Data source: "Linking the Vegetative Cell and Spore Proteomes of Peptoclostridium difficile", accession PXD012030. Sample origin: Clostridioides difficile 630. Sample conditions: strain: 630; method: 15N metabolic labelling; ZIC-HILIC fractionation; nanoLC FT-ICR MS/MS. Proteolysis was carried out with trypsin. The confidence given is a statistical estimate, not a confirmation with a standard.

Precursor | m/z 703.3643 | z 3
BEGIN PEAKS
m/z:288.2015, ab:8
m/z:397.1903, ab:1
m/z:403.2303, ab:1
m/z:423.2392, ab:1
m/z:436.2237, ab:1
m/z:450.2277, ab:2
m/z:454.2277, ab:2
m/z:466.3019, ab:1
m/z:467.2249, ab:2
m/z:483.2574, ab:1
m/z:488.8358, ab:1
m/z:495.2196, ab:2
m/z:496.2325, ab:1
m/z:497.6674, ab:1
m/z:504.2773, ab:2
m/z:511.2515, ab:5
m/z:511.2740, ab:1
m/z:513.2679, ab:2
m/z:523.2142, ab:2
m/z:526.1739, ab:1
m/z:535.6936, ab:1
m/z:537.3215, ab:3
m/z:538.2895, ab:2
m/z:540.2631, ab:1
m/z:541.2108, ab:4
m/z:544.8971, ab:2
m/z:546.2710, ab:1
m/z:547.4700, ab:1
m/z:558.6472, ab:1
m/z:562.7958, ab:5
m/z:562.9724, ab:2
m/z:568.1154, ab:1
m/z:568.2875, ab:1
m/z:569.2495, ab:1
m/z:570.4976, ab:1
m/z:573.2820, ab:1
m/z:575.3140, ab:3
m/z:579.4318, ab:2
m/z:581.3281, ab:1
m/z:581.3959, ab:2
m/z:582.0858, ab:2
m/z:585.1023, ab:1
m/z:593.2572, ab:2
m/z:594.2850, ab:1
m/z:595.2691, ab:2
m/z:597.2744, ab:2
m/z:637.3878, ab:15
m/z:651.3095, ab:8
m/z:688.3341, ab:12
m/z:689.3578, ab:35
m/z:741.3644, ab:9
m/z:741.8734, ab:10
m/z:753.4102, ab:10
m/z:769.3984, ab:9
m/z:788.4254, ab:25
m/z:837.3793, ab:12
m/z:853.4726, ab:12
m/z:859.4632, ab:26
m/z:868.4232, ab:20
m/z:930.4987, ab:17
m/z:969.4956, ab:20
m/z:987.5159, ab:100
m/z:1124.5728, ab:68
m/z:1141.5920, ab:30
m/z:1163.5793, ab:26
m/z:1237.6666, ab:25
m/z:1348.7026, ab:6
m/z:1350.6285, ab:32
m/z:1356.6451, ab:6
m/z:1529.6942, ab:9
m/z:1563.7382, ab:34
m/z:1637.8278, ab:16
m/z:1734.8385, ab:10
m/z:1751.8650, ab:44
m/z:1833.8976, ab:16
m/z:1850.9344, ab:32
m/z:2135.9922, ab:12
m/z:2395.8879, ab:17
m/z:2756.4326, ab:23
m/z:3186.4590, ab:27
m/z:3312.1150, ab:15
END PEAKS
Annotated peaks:
288.2015 y2 +LR
403.2303 y3 +D
504.2773 y4 +T
575.3140 y5 +A
689.3578 y6 +N
788.4254 y7 +V
859.4632 y8 +A
930.4987 y9 +A
987.5159 y10 +G
1124.5728 y11 +H
562.7958 y11++
1237.6666 y12 +L
741.3644 y14++ +DE
1637.8278 y16 +GV
1751.8650 y17 +N
1850.9344 y18 +V
1348.7026 y13-H2O
1734.8385 y17-NH3
1833.8976 y18-NH3
454.2277 b5-NH3
511.2515 b6-NH3
495.2196 internal-DELH
Candidate: SAVVNGVDELHGAAVNATDLR, firm, 99%
Calculated mass: 2107.0658 Da
Mass error: +2.5 ppm
Share of listed intensity explained: 52%
Bond coverage: 15 of 20
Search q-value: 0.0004
Protein: UDP-N-acetylglucosamine 1-carboxyvinyltransferase (murA, Q18CL1)
Taxon: Clostridioides difficile
Order not shown by the fragments: S1-V3, G6-V7, D8-E9, L20-R21